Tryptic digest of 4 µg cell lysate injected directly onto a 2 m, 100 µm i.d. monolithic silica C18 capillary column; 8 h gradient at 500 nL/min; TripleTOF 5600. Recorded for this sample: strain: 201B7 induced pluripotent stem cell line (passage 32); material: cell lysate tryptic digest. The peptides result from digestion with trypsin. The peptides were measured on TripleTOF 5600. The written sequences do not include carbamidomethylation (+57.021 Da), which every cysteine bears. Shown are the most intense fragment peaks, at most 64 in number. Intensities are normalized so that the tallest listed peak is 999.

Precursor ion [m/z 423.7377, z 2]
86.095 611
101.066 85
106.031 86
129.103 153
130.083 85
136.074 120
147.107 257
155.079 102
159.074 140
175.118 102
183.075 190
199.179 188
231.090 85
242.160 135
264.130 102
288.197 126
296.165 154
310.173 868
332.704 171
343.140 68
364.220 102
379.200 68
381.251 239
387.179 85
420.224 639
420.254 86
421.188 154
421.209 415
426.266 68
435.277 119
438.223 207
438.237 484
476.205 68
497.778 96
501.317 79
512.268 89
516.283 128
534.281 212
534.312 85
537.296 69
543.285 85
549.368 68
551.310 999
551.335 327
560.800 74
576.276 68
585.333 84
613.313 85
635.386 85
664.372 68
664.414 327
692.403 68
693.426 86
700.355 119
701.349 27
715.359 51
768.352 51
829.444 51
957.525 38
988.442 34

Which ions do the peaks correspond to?
mz,ion
86.095,imm L/I
130.083,y1-NH3
136.074,imm Y
155.079,a2
183.075,b2
296.165,b3
310.173,y2
332.704,y5++
420.224,y3-H2O
421.209,y3-NH3
426.266,internal ALLQ
438.237,y3
534.281,y4-NH3
537.296,b5
551.310,y4
664.414,y5
700.355,b6

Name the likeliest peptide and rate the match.
[-17.0265]-QALLQYK, secure

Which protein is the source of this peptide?
Peptidyl-prolyl cis-trans isomerase FKBP4 (FKBP4, Q02790), residues 288 to 294.